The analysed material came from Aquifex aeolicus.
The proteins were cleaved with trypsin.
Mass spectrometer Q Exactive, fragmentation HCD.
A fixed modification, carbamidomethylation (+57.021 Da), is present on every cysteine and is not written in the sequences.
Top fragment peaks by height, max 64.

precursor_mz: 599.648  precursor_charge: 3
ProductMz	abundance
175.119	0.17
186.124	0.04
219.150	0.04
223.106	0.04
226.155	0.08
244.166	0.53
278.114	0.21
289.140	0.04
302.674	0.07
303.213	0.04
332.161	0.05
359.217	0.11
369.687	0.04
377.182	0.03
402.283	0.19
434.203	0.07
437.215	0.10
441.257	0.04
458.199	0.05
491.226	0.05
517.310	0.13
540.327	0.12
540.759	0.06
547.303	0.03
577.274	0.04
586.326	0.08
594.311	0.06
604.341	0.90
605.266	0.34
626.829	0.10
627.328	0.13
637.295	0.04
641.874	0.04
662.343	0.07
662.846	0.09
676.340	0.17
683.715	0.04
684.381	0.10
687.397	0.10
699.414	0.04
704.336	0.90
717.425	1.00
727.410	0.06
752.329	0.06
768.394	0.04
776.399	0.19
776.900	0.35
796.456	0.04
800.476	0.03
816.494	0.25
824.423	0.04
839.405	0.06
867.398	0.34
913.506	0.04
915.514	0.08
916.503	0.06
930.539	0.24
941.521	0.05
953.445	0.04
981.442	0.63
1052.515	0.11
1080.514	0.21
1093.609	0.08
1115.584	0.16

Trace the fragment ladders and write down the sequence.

In neutral form, the 3+ precursor at m/z 599.648 has a mass of 1795.922 Da.

Beginning at water plus a proton (19.018), read the y ions from the C-terminus:
y1 175.119: +156.101 = R
y2 303.213: +128.094 = K
y3 402.283: +99.070 = V
y4 517.310: +115.027 = D
y5 604.341: +87.031 = S
y6 717.425: +113.084 = L/I
y7 816.494: +99.069 = V
y8 930.539: +114.045 = N
y9 1093.609: +163.070 = Y
Delta mass, final y ion to intact peptide (MH+): 703.32 = a gap (residues unknown)

b series, read from the N-terminus, beginning at a proton (1.007):
b ion 458.199: +457.192 = a gap (residues unknown)
b ion 605.266: +147.067 = F
b ion 704.336: +99.070 = V
b ion 867.398: +163.062 = Y
b ion 981.442: +114.044 = N
b ion 1080.514: +99.072 = V

Result: [gap 457.192]FVYNVLSDVKR, incomplete where a mass is shown. Each L may be isoleucine.

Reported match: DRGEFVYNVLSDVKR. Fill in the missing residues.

457.192: DRGE, 457.192 by calculation
The whole peptide comes to 1795.922 Da, against 1795.922 measured.

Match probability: 0.99
Ions assigned: 175.119 [y1], 278.114 [int. YN], 302.674 [y5^2], 303.213 [y2], 359.217 [y6^2], 377.182 [int. VYN], 402.283 [y3], 434.203 [b7^2], 458.199 [b4], 491.226 [b8^2], 517.310 [y4], 540.759 [b9^2], 547.303 [y9^2], 577.274 [a5], 586.326 [y5-18], 604.341 [y5], 605.266 [b5], 676.340 [a6], 699.414 [y6-18], 704.336 [b6], 717.425 [y6], 816.494 [y7], 839.405 [a7], 867.398 [b7], 913.506 [y8-17], 930.539 [y8], 953.445 [a8], 981.442 [b8], 1052.515 [a9], 1080.514 [b9], 1093.609 [y9]
Further peaks fit a co-eluting peptide: RGGVAVFIDAEHALDPK (3+), giving 244.166 [y2], 441.257 [b5], 540.327 [b6], 687.397 [b7], 800.476 [b8], 1115.584 [b11]